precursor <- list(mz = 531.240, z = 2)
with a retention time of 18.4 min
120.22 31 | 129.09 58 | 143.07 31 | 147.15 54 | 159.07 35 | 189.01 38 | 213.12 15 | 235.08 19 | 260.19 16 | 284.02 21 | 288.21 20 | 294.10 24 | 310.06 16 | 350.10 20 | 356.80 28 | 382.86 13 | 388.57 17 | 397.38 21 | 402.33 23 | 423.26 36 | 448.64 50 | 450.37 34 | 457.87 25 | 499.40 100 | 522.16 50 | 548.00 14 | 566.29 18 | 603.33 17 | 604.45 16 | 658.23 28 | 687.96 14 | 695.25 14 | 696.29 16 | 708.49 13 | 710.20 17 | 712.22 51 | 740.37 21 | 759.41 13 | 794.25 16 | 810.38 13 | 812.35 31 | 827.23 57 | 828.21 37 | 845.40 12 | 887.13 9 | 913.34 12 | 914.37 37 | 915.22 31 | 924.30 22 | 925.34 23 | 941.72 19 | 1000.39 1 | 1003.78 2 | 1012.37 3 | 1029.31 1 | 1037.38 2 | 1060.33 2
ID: M[+15.9949]SDFDRFK
Conf.: 0.99
Modified residues: oxidation on M1; Chemical formula: C46H68N12O15S; Share of listed intensity explained: 38%; Bonds covered: 6 of 7; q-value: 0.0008; Precursor neutral mass: 1060.465 Da; Order not shown by the fragments: F4-D5
Interpreted peaks: y1-H2O (129.09), y1 (147.15), b2 (235.08), y2 (294.10), b3 (350.10), y5²⁺ (356.80), y3 (450.37), y7²⁺ (457.87), precursor-H2O²⁺ (522.16), y5-NH3 (695.25), y5 (712.22), y6-NH3 (810.38), y6 (827.23), y6 M+1 (828.21), y7 (914.37)

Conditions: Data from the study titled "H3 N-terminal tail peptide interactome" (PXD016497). The analysed material came from Xenopus laevis. Sample details: material: egg extract; extract: biotinylated H3.3 N-terminal tail peptide pull-down, streptavidin beads. Cleaved with trypsin. The peptide ions were fragmented by HCD; the mass spectrometer was Orbitrap Fusion. Fragments were measured at unit resolution, so match them within 0.5 m/z.